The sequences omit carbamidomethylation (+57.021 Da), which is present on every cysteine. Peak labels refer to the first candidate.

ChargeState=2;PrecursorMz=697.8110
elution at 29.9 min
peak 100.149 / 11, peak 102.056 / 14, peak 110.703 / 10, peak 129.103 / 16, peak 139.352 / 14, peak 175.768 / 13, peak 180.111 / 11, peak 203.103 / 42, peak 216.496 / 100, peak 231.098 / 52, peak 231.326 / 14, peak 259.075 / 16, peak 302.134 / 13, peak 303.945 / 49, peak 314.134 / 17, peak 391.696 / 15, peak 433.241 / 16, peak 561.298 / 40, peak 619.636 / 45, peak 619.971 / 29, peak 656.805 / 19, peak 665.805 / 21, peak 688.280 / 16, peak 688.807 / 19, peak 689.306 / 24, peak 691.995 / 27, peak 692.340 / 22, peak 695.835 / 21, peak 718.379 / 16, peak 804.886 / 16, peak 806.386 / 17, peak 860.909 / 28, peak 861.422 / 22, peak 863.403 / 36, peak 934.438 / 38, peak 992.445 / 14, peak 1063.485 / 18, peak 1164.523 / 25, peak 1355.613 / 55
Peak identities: y5 433.241 | y7 +GA 561.298 | y8 +M 692.340 | y9 +N 806.386 | y10 +G 863.403 | y11 +A 934.438 | y12 +E 1063.485 | y13 +T 1164.523 | b2 +TE 231.098 | y1-H2O 129.103 | b3-H2O 314.134 | a2 203.103 | precursor-H2O++ 688.807 | precursor-NH3++ 689.306 | internal TEA 302.134 | imm E 102.056
ID: TETEAGNMGAGASAK [90%]
Modified residues: none; Molecular formula: C54H91N17O24S; Theoretical neutral mass: 1393.6144 Da; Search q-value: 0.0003; Source protein: Inositol-tetrakisphosphate 1-kinase (Itpk1, Q8BYN3); Species: Mus musculus; Measured neutral mass: 1393.607 Da; Stretches of unproven order: T1-E2, G9-A10, G11-K15

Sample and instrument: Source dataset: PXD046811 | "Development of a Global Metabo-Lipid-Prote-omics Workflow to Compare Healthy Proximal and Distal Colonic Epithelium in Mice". Biological source: Mus musculus. Conditions of this sample: genotype: wild type; health: healthy. The peptides come from proteins digested with trypsin. The peptide ions were fragmented by HCD; the mass spectrometer was Q Exactive HF-X.